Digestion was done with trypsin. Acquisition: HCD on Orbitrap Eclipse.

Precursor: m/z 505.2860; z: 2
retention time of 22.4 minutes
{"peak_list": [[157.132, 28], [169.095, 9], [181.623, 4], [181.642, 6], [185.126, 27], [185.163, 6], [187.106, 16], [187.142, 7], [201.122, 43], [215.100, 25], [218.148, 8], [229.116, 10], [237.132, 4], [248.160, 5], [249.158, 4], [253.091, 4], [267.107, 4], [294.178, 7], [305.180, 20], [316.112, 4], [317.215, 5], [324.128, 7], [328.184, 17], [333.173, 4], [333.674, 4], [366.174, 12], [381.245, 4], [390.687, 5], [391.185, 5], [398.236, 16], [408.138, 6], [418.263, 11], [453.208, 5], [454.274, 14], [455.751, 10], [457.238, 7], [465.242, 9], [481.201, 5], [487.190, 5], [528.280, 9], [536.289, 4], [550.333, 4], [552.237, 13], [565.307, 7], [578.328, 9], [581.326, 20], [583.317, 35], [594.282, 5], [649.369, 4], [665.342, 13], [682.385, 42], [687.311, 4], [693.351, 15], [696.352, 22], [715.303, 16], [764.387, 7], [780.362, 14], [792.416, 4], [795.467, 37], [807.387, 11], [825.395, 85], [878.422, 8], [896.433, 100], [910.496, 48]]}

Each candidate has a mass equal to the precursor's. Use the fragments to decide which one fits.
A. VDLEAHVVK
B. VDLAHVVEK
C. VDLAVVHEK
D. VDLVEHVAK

D.

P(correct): 0.99
Explained peaks:
- y8, 910.496
- y2-NH3, 201.122
- y6, 682.385
- y7, 795.467
- y5, 583.317
- b2, 215.100
- b3, 328.184
- y7^2, 398.236
- a2, 187.106
- b6, 693.351
- y4, 454.274
- int(VEH), 366.174
- y8^2, 455.751
- int(VEHV), 465.242
- y2, 218.148
- y5-H2O, 565.307
- y3, 317.215
- b7, 792.416